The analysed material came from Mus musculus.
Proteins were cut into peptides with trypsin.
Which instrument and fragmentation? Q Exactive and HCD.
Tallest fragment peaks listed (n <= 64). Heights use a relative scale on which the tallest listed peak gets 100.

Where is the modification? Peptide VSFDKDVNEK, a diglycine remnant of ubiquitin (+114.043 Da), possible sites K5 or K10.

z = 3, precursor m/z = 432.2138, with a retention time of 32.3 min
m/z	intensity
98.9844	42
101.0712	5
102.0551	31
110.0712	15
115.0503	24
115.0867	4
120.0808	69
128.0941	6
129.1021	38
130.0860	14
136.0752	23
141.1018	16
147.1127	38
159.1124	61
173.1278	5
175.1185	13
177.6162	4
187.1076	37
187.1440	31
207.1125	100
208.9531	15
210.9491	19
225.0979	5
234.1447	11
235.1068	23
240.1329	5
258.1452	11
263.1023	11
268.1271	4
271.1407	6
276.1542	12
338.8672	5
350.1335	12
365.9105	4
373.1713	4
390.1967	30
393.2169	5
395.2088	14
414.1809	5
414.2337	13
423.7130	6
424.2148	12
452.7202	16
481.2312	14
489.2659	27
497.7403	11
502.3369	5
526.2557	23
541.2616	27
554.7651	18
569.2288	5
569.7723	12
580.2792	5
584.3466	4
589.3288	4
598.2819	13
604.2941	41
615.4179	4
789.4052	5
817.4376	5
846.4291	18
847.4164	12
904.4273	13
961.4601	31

y1 at 147.1127, y4 at 489.2659 and y5 at 604.2941 can be matched with the modification on K5, but not with it on K10. The modification lies on K5, hence VSFDK[GG]DVNEK.

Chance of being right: 0.99
Fragment annotation: 102.0551 = immonium E | 120.0808 = immonium F | 129.1021 = y1-H2O | 130.0860 = y1-NH3 | 147.1127 = y1 | 159.1124 = a2 | 187.1076 = b2 | 258.1452 = y2-H2O | 276.1542 = y2 | 350.1335 = int(SFD) | 373.1713 = y3-NH3 | 390.1967 = y3 | 423.7130 = y6(2+) | 481.2312 = y7(2+) | 489.2659 = y4 | 554.7651 = y8(2+) | 598.2819 = y9(2+) | 604.2941 = y5 | 846.4291 = y6 | 961.4601 = y7